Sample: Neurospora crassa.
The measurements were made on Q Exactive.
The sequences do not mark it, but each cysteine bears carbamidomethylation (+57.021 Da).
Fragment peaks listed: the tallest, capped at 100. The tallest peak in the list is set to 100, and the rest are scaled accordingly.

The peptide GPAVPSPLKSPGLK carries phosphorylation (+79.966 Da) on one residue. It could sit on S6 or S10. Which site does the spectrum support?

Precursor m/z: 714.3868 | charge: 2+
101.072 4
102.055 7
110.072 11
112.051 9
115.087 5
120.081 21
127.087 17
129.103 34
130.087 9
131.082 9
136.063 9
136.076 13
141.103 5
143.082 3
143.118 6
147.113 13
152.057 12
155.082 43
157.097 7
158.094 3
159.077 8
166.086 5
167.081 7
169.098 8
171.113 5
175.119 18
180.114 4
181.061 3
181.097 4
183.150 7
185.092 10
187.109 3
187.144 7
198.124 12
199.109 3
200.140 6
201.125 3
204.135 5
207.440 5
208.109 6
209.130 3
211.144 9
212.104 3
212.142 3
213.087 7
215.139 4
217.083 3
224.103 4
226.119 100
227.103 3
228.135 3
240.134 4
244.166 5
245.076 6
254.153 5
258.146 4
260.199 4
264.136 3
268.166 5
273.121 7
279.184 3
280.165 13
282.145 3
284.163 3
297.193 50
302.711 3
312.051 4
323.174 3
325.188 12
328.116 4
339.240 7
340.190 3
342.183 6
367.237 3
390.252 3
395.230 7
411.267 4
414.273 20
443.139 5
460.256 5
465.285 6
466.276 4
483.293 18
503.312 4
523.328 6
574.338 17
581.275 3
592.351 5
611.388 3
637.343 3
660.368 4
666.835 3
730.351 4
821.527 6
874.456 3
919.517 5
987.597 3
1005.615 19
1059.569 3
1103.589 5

The modification is located at S10, i.e. GPAVPSPLKS(ph)PGLK. The ions y8++ at 460.256 and y5 at 581.275 fit S10 and not S6.

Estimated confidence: 99%
Fragment assignments: 127.087 (a2); 129.103 (y1-H2O); 130.087 (y1-NH3); 147.113 (y1); 155.082 (b2); 198.124 (a3); 208.109 (b3-H2O); 226.119 (b3); 260.199 (y2); 264.136 (int(PSP-H2O)); 268.166 (int(PAV)); 282.145 (int(PSP)); 284.163 (int(VPS)); 297.193 (a4); 325.188 (b4); 339.240 (int(PLK)); 395.230 (int(PSPL)); 411.267 (y8-H3PO4++); 414.273 (y4); 460.256 (y8++); 483.293 (y5-H3PO4); 503.312 (y10-H3PO4++); 523.328 (int(PSPLK)); 581.275 (y5); 592.351 (b13-H3PO4++); 611.388 (y6-H3PO4); 821.527 (y8-H3PO4); 1005.615 (y10-H3PO4); 1103.589 (y10)